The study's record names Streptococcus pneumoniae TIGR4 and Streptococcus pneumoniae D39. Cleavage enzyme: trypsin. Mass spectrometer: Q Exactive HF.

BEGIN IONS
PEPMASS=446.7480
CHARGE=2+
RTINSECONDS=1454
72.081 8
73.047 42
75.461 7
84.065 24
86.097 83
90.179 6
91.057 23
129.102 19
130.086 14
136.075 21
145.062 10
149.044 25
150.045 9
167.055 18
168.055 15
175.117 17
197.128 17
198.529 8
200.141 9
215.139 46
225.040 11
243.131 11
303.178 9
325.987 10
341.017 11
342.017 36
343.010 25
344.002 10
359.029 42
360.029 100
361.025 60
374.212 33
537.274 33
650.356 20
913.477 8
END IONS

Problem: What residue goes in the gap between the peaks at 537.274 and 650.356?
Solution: The peaks are 113.082 apart, matching leucine or isoleucine (L/I) with residue mass 113.084.

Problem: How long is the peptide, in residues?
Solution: Residue count: 7.

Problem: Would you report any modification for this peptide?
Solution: Negative.

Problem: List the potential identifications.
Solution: EIIYAQR
Confidence: 0.99

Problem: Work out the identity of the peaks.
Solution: 175.117: y1 | 303.178: y2 | 374.212: y3 | 537.274: y4 | 650.356: y5 | 243.131: b2 | 215.139: a2 | 86.097: immonium L/I | 136.075: immonium Y

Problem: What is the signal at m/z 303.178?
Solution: That's y2 at m/z 303.178, in other words the last 2 residues (QR), charge 1+.

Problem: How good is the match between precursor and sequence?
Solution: Expected m/z 446.7480; deviation 0.0 ppm.

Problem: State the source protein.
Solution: Protein translocase subunit SecA (secA, Q04J70, Streptococcus pneumoniae), residues 608 to 614.